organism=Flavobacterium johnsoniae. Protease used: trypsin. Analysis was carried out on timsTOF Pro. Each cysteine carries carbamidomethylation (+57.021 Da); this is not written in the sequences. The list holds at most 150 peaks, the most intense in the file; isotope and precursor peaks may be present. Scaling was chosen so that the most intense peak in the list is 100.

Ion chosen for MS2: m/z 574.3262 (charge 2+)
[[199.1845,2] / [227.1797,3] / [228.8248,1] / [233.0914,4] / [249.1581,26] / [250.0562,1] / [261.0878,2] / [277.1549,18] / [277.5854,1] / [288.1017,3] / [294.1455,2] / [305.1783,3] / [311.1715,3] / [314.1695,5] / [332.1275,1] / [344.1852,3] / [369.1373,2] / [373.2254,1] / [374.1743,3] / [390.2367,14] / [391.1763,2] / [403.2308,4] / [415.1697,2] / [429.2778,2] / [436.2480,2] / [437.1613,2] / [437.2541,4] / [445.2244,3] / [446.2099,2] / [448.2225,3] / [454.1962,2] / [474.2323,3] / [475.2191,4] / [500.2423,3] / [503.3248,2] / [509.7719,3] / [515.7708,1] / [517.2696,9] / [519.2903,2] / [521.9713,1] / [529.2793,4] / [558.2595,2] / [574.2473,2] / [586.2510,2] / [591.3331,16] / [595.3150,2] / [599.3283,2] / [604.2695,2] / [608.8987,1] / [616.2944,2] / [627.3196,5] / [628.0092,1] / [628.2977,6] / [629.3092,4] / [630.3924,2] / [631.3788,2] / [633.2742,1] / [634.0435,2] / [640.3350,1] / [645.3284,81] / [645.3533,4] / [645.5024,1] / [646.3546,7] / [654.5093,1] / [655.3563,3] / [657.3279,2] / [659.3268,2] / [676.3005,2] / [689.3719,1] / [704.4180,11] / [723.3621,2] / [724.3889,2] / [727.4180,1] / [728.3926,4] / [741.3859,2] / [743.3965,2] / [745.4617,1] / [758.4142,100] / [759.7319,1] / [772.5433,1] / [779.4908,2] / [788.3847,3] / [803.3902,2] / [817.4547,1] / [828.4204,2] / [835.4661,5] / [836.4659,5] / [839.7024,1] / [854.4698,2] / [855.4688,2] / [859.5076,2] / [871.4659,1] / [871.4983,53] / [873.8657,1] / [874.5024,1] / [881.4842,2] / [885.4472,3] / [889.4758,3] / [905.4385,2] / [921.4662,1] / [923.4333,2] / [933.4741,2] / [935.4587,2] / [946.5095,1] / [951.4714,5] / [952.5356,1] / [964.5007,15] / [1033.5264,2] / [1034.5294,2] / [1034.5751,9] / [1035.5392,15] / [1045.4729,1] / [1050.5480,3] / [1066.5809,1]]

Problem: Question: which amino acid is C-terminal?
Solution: Arginine (R)

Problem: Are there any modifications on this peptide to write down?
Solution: No, there is none to report.

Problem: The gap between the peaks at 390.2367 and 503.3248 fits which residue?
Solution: Gap of 113.0881 observed, consistent with residue mass 113.0841 for leucine or isoleucine (L/I).

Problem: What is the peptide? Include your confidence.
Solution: LYIIQNIDR
Estimated probability: 99%

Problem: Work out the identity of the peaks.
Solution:
y(3) 403.2308
y(4) 517.2696
y(5) 645.3284
y(6) 758.4142
y(7) 871.4983
y(7)++ 436.2480
y(8) 1034.5751
b(2) 277.1549
b(3) 390.2367
b(4) 503.3248
b(5) 631.3788
y(4)-NH3 500.2423
y(5)-H2O 627.3196
y(5)-NH3 628.2977
y(5)-H2O++ 314.1695
y(6)-NH3 741.3859
y(7)-NH3 854.4698
b(6)-H2O 727.4180
b(6)-NH3 728.3926
a(2) 249.1581
Another precursor seems to contribute: LAEMITEITK (2+, m/z 574.81): y(5) 591.3331, y(6) 704.4180, b(7) 788.3847, y(8) 964.5007, y(9) 1035.5392